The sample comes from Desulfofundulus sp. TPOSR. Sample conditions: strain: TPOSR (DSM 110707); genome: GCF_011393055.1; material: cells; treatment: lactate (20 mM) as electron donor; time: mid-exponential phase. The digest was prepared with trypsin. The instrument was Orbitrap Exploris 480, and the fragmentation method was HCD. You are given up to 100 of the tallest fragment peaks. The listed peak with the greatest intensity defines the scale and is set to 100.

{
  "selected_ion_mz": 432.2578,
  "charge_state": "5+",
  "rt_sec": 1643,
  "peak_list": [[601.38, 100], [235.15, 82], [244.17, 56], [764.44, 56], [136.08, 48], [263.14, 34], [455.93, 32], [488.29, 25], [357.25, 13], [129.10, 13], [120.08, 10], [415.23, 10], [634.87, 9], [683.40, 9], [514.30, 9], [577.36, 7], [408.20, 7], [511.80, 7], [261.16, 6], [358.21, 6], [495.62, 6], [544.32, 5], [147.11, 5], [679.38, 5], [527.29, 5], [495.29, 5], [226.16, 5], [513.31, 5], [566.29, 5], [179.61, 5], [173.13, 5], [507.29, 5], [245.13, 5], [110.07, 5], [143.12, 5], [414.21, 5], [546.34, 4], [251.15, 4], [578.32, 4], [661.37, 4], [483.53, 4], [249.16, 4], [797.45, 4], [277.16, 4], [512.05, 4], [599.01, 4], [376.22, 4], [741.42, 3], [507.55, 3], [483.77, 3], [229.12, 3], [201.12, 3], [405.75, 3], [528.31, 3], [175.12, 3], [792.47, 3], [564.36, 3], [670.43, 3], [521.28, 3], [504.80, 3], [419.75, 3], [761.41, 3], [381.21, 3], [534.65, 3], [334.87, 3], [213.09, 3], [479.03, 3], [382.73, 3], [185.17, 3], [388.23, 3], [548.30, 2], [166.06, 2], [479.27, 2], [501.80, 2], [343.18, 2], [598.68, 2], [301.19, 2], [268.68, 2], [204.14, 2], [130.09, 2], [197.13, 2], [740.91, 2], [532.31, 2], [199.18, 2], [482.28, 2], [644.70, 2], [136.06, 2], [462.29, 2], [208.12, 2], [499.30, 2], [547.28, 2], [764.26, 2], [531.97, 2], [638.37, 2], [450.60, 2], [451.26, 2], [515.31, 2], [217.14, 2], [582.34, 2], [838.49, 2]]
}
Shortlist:
1) IIHTVIDPDKIREVIGPGGK (0.70)
2) ILHTVIDPDKIREVIGPGGK (0.25)
Observed mass: 2156.253 Da
Annotated peaks (top candidate): y1 = 147.11, y2 = 204.14, y3 = 261.16, y4 = 358.21, y4²⁺ = 179.61, y5 = 415.23, y5²⁺ = 208.12, y6 = 528.31, y10²⁺ = 513.31, y11²⁺ = 577.36, y12²⁺ = 634.87, y13²⁺ = 683.40, y13³⁺ = 455.93, y14²⁺ = 740.91, y15²⁺ = 797.45, y15³⁺ = 531.97, y17³⁺ = 598.68, b5 = 564.36, b7 = 792.47, y1-H2O = 129.10, y1-NH3 = 130.09, y10-NH3²⁺ = 504.80, y16-NH3²⁺ = 838.49, b5-H2O = 546.34, a2 = 199.18, immonium H = 110.07, y15³⁺ isotope = 532.31, y17³⁺ isotope = 599.01, y14²⁺ isotope = 741.42